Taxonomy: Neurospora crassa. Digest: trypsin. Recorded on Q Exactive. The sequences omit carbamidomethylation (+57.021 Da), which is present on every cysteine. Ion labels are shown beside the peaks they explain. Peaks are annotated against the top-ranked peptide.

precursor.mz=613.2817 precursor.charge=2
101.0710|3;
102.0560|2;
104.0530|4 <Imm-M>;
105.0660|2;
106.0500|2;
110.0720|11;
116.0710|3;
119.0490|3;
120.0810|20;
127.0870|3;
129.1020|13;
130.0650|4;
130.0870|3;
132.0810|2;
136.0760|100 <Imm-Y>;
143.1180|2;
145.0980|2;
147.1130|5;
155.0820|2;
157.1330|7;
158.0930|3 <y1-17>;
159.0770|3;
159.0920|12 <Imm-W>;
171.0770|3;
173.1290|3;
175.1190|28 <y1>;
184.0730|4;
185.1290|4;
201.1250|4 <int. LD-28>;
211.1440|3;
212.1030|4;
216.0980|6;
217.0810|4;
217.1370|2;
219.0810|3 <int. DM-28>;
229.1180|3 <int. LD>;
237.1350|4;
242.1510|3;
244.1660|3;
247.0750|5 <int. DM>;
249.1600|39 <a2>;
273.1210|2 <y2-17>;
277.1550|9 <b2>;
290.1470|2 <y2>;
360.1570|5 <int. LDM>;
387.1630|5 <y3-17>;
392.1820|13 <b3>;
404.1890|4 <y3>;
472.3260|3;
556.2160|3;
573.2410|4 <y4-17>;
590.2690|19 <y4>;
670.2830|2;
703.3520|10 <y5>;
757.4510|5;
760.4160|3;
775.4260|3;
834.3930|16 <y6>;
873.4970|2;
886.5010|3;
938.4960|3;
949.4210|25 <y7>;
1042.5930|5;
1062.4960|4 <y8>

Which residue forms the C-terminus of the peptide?
Arginine (R)

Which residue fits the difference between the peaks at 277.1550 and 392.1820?
Here the gap is 115.0270, a match for aspartate (D) with its residue mass of 115.0269.

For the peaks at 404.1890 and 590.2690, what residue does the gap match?
That is a gap of 186.0800, so it matches tryptophan (W) (residue mass 186.0793).

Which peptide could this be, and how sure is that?
YLDMLWNDR, fairly high

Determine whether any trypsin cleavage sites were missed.
The peptide contains none.

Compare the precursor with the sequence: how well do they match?
Theory gives m/z 613.2871; the error is then -8.9 ppm.